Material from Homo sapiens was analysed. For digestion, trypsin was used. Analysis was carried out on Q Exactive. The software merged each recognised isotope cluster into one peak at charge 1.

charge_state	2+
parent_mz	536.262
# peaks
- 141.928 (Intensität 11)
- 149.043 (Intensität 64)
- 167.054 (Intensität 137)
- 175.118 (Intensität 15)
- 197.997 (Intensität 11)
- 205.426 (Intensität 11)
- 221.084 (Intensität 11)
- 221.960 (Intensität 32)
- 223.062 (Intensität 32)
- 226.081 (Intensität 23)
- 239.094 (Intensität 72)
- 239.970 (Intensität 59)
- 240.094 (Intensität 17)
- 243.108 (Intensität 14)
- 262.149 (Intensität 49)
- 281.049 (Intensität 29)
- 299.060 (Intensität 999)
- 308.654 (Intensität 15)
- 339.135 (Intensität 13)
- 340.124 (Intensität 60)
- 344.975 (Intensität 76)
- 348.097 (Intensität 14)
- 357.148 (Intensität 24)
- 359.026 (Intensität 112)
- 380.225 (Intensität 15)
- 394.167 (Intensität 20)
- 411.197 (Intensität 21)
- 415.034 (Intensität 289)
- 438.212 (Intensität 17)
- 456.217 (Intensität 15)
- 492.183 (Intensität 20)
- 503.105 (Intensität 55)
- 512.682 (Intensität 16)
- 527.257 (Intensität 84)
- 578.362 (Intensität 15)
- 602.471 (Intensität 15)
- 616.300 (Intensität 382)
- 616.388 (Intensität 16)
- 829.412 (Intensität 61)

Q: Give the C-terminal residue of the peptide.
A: That is arginine (R).

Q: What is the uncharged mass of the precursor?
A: The expression (m/z − 1.00728) × 2 evaluates to 1070.509 Da.

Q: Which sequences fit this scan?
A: QNNVPQESR (secure)

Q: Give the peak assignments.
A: y(1) 175.118, y(2) 262.149, y(5) 616.300, y(5)^2 308.654, y(7) 829.412, b(2) 243.108, b(3) 357.148, b(4) 456.217, b(2)-17 226.081, b(3)-18 339.135, b(3)-17 340.124, b(4)-18 438.212, prec-18^2 527.257

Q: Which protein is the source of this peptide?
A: Mediator of RNA polymerase II transcription subunit 23 (MED23, Q9ULK4), residues 745 to 753.